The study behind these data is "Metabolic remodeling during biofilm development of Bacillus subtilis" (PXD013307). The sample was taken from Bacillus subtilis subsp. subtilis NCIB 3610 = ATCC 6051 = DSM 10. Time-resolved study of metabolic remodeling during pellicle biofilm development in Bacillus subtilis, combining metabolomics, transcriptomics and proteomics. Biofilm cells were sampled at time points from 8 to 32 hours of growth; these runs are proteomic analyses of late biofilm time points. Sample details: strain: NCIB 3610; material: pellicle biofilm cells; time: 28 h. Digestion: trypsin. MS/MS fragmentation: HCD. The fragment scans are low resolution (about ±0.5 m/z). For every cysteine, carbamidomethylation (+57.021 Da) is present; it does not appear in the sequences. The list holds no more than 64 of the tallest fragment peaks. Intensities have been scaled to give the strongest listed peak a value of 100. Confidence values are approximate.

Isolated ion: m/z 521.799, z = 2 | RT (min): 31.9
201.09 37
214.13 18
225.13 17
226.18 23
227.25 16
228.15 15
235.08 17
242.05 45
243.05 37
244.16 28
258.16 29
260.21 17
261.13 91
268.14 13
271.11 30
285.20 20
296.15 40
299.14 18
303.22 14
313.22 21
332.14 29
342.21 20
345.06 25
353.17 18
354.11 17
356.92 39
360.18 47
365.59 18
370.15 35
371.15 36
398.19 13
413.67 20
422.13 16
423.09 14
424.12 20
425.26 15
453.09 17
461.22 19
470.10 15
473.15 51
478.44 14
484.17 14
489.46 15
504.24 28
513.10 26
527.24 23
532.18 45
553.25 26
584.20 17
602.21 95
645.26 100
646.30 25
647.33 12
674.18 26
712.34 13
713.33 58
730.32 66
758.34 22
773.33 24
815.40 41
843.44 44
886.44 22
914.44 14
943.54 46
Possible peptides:
* VGAGILAEAGGK (prob. 99%)
Mods: none; Chemical formula: C45H79N13O15; Monoisotopic mass: 1041.5819 Da; Share of listed intensity explained: 27%; From protein: Copper-exporting P-type ATPase (copA, O32220); Protein positions: 565-576; Species: Bacillus subtilis; Measured neutral mass: 1041.583 Da; Residues whose order the peaks leave open: G10-K12
Identified fragments: y3+ at 261.13; b4+ at 285.20; y4+ at 332.14; a5+ at 370.15; b5+ at 398.19; y5+ at 461.22; y6+ at 532.18; y7+ at 645.26; y7+ isotope at 646.30; y8+ at 758.34; y9+ at 815.40; y10+ at 886.44; y11+ at 943.54